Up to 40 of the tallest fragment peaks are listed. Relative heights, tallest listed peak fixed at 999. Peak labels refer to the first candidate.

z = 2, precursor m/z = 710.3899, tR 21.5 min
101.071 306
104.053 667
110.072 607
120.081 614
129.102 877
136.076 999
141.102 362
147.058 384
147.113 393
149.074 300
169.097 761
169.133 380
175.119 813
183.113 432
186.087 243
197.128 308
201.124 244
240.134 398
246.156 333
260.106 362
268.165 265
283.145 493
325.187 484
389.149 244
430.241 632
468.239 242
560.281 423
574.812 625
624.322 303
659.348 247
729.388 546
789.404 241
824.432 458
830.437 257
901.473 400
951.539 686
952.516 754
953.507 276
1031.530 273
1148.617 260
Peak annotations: 175.119: y(1) +R | 430.241: y(4) +PAS | 624.322: y(6) +GH | 824.432: y(8) +LS | 1148.617: y(11) +PVQ | 574.812: y(11)++ | 201.124: b(2) +LS | 468.239: y(9)-NH3++ | 183.113: b(2)-H2O | 268.165: int APV | 325.187: int PVQ | 101.071: imm. Q | 110.072: imm. H
Best match: LSAPVQLSGHPASR, 0.90
PTMs: none
Chemical formula: C61H102N20O19
Monoisotopic mass: 1418.7630 Da
Error: +1.6 ppm
Cleavages seen: 6 of 13
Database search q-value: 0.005
Neutral mass: 1418.765 Da
Order taken from the database: L1-S2, P4-Q6, L7-S8, G9-H10, P11-S13

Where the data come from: The proteins were cleaved with trypsin. MS instrument: Q Exactive.